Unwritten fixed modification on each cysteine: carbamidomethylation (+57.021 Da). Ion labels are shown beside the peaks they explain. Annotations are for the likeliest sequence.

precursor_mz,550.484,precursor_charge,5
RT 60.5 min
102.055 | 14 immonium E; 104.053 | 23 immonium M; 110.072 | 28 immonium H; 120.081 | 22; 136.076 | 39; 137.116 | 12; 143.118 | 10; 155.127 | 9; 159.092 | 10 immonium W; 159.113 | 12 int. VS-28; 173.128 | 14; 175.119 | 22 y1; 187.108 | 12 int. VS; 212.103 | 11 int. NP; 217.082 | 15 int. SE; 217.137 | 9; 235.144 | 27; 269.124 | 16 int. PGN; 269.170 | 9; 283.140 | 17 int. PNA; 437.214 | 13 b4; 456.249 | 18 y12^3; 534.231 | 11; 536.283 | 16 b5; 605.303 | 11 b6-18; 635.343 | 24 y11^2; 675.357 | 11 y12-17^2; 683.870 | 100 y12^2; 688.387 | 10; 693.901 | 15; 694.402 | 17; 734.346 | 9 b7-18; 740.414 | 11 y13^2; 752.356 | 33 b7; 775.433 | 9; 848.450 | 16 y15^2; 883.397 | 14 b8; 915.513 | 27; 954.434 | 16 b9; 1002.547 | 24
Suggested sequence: HGLEVSEMAVSELPGNPNAVWTVRR
How sure: very likely
Chemical formula: C119H190N36O37S
Monoisotopic mass: 2747.3813 Da
Matched intensity: 64%
Source protein: Splicing factor 3B subunit 3 (SF3B3, Q15393)
Location: 440-464
Organism: Homo sapiens

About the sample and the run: Species of origin: Homo sapiens. Experimental condition: strain: HEK293; material: cells; extract: total proteome; method: SILAC labelling; fraction: 03. Digested with trypsin. Fragmentation | HCD.